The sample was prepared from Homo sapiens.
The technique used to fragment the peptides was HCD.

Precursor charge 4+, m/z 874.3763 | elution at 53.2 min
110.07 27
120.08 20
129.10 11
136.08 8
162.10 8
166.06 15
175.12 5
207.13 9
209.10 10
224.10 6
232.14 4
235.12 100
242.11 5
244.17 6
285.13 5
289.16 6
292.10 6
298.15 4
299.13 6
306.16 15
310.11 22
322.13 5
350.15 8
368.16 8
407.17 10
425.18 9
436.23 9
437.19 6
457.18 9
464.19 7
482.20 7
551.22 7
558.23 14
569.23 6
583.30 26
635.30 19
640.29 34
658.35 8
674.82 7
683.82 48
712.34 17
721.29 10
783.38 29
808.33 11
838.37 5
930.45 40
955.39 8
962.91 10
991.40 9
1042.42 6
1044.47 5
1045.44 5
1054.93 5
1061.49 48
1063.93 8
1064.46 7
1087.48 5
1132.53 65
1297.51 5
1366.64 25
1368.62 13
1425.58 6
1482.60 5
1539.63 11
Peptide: [+43.0058]-SGPSGGSGGGANGTSFSYTFHGDPHAMFAEFFGGR [fairly confident, 90%]
Mods: carbamylation on the N-terminus; Formula: C153H208N44O50S; Error: -1.3 ppm; Explained intensity: 69%; Bond coverage: 14 of 34; From protein: DnaJ homolog subfamily B member 1 (DNAJB1, P25685); Position in protein: 75-109
Interpreted peaks: 235.12 internal PH, 1132.53 y10, 1061.49 y9, 683.82 y12(2+), 930.45 y8, 783.38 y7, 110.07 imm H, 583.30 y5, 1366.64 y12, 310.11 internal HGD, 120.08 imm F, 635.30 y11(2+), 712.34 y6, 306.16 internal PHA, 209.10 internal HA, 407.17 internal HGDP, 207.13 internal PH-CO, 457.18 internal FHGD, 436.23 y4, 350.15 internal DPH, 136.08 imm Y, 674.82 y12-H2O(2+), 224.10 internal GPS-H2O, 289.16 y3, 299.13 internal GPSG, 838.37 y15(2+), 1087.48 y19(2+), 1044.47 y9-NH3, 285.13 internal FH, 175.12 y1, 242.11 internal GPS, 232.14 y2